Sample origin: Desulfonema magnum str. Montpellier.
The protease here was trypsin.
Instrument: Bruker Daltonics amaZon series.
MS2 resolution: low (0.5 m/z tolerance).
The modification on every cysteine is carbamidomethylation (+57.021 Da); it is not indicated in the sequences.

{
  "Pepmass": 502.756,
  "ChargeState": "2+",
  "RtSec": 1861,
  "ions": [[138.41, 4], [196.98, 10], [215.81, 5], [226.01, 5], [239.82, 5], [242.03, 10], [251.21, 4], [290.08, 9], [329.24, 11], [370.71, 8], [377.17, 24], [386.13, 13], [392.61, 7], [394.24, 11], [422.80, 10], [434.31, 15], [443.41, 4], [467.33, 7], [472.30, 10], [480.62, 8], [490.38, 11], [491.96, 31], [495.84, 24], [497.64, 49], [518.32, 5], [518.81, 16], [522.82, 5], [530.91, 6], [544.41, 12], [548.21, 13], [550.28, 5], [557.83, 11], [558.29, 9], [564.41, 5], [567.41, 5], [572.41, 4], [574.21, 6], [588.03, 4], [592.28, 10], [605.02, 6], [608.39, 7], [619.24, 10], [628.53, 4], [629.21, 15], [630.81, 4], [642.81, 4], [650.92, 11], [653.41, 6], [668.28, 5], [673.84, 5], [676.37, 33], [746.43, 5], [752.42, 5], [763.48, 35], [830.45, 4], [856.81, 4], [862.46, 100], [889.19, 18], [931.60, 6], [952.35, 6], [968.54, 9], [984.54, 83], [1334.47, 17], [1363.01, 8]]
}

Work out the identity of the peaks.
290.08 = y2; 377.17 = y3; 490.38 = y4; 619.24 = y5; 676.37 = y6; 763.48 = y7; 862.46 = y8; 467.33 = y9^2+; 242.03 = b3; 329.24 = b4; 386.13 = b5; 628.53 = b7; 830.45 = b9; 472.30 = y4-18; 746.43 = y7-17; 422.80 = y8-18^2+

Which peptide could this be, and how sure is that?
1) AAVSGEISDR - 0.99